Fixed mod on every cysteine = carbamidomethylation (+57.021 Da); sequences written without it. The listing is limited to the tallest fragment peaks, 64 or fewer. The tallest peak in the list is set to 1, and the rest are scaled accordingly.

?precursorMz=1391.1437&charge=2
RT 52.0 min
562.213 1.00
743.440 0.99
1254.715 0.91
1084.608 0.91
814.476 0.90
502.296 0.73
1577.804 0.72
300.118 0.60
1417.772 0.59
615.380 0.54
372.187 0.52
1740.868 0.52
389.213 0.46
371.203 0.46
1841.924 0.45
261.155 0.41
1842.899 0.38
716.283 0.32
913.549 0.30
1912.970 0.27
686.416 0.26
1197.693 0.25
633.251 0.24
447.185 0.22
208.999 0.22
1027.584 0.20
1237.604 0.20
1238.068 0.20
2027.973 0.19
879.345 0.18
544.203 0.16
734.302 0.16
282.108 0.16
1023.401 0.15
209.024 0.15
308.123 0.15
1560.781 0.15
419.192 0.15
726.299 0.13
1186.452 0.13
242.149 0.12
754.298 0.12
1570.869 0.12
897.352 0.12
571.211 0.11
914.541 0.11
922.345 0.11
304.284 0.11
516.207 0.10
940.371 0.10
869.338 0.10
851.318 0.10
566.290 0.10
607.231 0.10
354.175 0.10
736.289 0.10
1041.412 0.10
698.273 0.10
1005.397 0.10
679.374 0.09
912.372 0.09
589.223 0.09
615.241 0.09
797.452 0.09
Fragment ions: int. IQ = 242.15, y2 = 261.16, int. PSD-H2O = 282.11, int. PSD = 300.12, b3 = 308.12, y3-H2O = 371.20, y3-NH3 = 372.19, y3 = 389.21, int. PSDF = 447.19, y4 = 502.30, int. PSDFD = 562.21, b6-H2O = 589.22, b6 = 607.23, y5 = 615.38, int. PSDFDA = 633.25, y6 = 686.42, b7-H2O = 736.29, y7 = 743.44, b7 = 754.30, y8-NH3 = 797.45, y8 = 814.48, b8-H2O = 851.32, b8 = 869.34, a9 = 912.37, y9 = 913.55, b9-H2O = 922.35, b9 = 940.37, b10-H2O = 1023.40, y10 = 1027.58, b10 = 1041.41, y11 = 1084.61, b11-H2O = 1186.45, y12 = 1197.69, y13 = 1254.72, y14 = 1417.77, y15-NH3 = 1560.78, y15 = 1577.80, y16 = 1740.87, y17 = 1841.92, y18 = 1912.97, y19 = 2027.97
Peptide call: SGYPSDFDATYCYGLGNVAGALIQNK (high)
Modifications: only the fixed ones | Precursor mass error: -0.8 ppm | Matched intensity: 81% | Backbone bonds with an ion: 20 of 25 | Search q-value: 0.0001 | Precursor neutral mass: 2780.273 Da | Stretches of unproven order: S1-Y3, P4-D6, N25-K26

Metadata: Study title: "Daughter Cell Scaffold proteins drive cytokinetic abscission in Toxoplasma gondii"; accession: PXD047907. The sample was prepared from Toxoplasma gondii GT1. Sample details: material: tachyzoites. Protease for the digest: trypsin. Run on Q Exactive.